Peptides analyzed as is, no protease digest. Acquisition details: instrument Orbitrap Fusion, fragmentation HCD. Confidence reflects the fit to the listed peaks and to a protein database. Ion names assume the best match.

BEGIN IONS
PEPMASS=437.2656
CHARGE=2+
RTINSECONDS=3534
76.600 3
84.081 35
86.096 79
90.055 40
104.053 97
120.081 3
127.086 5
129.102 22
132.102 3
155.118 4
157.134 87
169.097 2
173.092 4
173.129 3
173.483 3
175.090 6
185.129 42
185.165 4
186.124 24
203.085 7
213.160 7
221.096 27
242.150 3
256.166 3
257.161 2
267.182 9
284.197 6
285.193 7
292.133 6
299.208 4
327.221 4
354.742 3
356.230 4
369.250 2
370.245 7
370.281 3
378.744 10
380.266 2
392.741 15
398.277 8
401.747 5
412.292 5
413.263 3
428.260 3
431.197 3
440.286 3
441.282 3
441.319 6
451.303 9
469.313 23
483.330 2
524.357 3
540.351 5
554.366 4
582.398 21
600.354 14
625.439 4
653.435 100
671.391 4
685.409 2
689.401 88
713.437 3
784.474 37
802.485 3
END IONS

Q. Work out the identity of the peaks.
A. 90.06 [y1 +A] | 221.10 [y2 +M] | 292.13 [y3 +A] | 689.40 [y7] | 802.49 [y8 +L] | 401.75 [y8^2+] | 185.13 [b2 +AL] | 242.15 [b3 +G] | 370.25 [b4 +K] | 469.31 [b5 +V] | 582.40 [b6 +L] | 653.44 [b7 +A] | 327.22 [b7^2+] | 784.47 [b8 +M] | 392.74 [b8^2+] | 203.09 [y2-H2O] | 451.30 [b5-H2O] | 157.13 [a2] | 441.32 [a5] | 625.44 [a7] | 428.26 [p-H2O^2+] | 185.17 [int(VL-CO)] | 186.12 [int(GK)] | 213.16 [int(VL)] | 284.20 [int(VLA)] | 285.19 [int(GKV)] | 299.21 [int(LGK)] | 398.28 [int(LGKV)] | 412.29 [int(KVLA)] | 84.08 [imm K-NH3] | 86.10 [imm L/I] | 104.05 [imm M]

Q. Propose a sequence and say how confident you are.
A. {"ALGKVLAMA": "99%"}

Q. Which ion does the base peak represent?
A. What appears at m/z 653.435 is b7, namely the first 7 residues (ALGKVLA), charge 1+.

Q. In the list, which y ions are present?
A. y1, y2, y3, y7 and y8.

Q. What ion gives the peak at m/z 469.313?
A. Peak m/z 469.313 -> b5: the first 5 residues (ALGKV), charge 1+.

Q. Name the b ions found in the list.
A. b2, b3, b4, b5, b6, b7 and b8.